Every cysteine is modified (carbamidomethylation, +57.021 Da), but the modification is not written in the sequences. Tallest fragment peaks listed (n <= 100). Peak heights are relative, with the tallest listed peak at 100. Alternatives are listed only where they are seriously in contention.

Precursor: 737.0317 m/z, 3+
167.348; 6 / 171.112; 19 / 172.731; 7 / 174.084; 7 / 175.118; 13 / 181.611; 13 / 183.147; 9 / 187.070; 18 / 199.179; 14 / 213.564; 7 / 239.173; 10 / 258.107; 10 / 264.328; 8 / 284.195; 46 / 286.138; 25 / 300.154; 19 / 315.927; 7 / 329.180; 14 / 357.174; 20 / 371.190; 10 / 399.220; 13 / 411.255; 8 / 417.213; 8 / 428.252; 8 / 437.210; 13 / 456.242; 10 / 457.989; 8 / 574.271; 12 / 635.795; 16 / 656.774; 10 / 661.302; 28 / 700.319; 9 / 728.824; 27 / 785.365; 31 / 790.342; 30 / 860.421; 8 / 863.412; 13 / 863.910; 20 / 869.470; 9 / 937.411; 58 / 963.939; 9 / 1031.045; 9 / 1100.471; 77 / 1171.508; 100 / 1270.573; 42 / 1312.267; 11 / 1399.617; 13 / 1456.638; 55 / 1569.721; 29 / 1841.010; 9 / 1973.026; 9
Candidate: GLLAEGVLGEVAYFESHFDR
Estimated confidence: 99%
Other contenders: none
Theoretical neutral mass: 2208.0851 Da | Mass error: -5.4 ppm | Explained intensity: 78% | Bonds covered: 15 of 19 | Neutral mass: 2208.073 Da | Stretches of unproven order: G1-L2, A4-E5, G6-V7, F18-D19
Ion assignments: b2 at 171.112 | y1 at 175.118 | EG internal at 187.070 | AEG internal at 258.107 | b3 at 284.195 | EGV internal at 286.138 | LGE internal at 300.154 | AEGV internal at 357.174 | LAEG internal at 371.190 | EGVL internal at 399.220 | y3 at 437.210 | y4 at 574.271 | y10++ at 635.795 | y5 at 661.302 | y11++ at 700.319 | y12++ at 728.824 | y13++ at 785.365 | y6 at 790.342 | y15++ at 863.412 | y15++ 13C at 863.910 | y7 at 937.411 | y8 at 1100.471 | y9 at 1171.508 | y10 at 1270.573 | y11 at 1399.617 | y12 at 1456.638 | y13 at 1569.721

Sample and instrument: Peptides were generated by digestion with trypsin. Acquired on Orbitrap Fusion Lumos with HCD.